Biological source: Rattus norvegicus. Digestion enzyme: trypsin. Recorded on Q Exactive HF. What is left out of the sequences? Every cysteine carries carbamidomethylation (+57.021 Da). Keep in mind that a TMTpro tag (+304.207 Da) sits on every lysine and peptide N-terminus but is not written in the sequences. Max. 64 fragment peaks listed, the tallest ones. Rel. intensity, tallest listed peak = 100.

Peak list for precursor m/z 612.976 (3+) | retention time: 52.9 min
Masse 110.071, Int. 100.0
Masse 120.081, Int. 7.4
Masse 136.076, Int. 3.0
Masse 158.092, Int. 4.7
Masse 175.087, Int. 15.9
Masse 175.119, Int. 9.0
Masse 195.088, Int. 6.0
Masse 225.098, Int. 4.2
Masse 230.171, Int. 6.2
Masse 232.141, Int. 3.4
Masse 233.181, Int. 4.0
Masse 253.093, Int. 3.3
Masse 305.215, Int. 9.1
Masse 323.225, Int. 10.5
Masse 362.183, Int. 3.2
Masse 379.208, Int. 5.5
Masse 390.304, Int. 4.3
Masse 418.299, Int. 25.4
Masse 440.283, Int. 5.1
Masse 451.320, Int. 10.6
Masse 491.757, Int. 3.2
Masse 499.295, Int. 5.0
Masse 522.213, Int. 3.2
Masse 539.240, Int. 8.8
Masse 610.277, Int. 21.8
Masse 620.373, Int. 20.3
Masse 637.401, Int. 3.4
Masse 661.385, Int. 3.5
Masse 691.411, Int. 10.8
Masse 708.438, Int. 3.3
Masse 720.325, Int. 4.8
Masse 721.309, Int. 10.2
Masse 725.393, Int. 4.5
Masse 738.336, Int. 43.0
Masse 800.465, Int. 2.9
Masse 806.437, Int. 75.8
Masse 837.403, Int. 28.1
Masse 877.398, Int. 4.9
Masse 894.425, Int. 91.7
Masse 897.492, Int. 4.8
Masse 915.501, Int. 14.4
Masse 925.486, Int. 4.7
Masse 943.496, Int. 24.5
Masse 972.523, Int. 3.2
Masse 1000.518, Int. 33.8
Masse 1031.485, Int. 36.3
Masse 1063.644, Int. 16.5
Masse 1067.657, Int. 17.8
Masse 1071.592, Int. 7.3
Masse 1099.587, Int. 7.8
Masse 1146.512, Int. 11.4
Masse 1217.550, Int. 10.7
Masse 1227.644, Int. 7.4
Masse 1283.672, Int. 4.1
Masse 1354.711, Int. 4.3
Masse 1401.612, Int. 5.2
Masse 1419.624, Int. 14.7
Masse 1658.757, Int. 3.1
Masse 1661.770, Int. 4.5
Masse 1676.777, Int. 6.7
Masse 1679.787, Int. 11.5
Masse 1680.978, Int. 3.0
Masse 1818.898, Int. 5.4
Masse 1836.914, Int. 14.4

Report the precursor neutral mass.
1835.906 Da; that is (m/z − 1.00728) times 3.

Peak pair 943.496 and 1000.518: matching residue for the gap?
The difference is 57.022, which corresponds to glycine (G), residue mass 57.021.

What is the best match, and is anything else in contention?
#1 LW(+15.99)ADHGVQACFGR (prob. 90%)

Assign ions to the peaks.
H immonium: 110.071
F immonium: 120.081
y(1)-NH3: 158.092
y(1): 175.119
int. HG: 195.088
int. DH-CO: 225.098
y(2): 232.141
int. DH: 253.093
tag ion: 305.215
y(3)-NH3: 362.183
y(3): 379.208
a(1): 390.304
b(1): 418.299
b(6)-H2O(2+): 491.757
y(4)-NH3: 522.213
y(4): 539.240
y(5): 610.277
b(2): 620.373
b(3): 691.411
y(6)-NH3: 721.309
y(6): 738.336
b(4): 806.437
y(7): 837.403
y(8)-NH3: 877.398
y(8): 894.425
a(5): 915.501
b(5)-H2O: 925.486
b(5): 943.496
a(6): 972.523
b(6): 1000.518
y(9): 1031.485
a(7): 1071.592
b(7): 1099.587
y(10): 1146.512
y(11): 1217.550
b(8): 1227.644
y(12)-H2O: 1401.612
y(12): 1419.624
precursor: 1836.914